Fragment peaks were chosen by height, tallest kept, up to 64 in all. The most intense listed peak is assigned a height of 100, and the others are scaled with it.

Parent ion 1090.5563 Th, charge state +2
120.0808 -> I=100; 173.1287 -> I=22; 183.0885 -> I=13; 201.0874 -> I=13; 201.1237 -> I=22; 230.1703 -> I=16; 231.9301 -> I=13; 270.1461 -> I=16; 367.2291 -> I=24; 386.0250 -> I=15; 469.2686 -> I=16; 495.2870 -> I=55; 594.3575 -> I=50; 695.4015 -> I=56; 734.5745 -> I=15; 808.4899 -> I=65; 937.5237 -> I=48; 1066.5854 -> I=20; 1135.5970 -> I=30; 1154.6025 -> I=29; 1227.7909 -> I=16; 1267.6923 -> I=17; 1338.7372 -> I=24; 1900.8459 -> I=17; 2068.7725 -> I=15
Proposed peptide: (+229.16)-HQVTLEESLAEGGFSTVF
P(correct): 90%
Modifications: a TMT 6/10/11-plex tag on the N-terminus; Monoisotopic mass: 2179.1000 Da; Intensity explained: 72%; Bond coverage: 7 of 17; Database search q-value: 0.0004; Species: Homo sapiens; Specificity: one end was not made by the enzyme
Fragment annotation: 120.0808 immonium F | 808.4899 b5 | 695.4015 b4 | 495.2870 b2 | 594.3575 b3 | 937.5237 b6 | 1135.5970 b8-H2O | 367.2291 b1 | 201.1237 int VT | 173.1287 int VT-CO | 1066.5854 b7 | 230.1703 tag ion | 201.0874 int AE

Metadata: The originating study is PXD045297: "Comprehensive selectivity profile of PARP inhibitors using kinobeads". Derived from Homo sapiens. Conditions of this sample: material: lysate mix of HEK293, K-562, HepG2 cells and placenta; method: kinobeads pull-down, TMT labelled. The sample was digested using trypsin.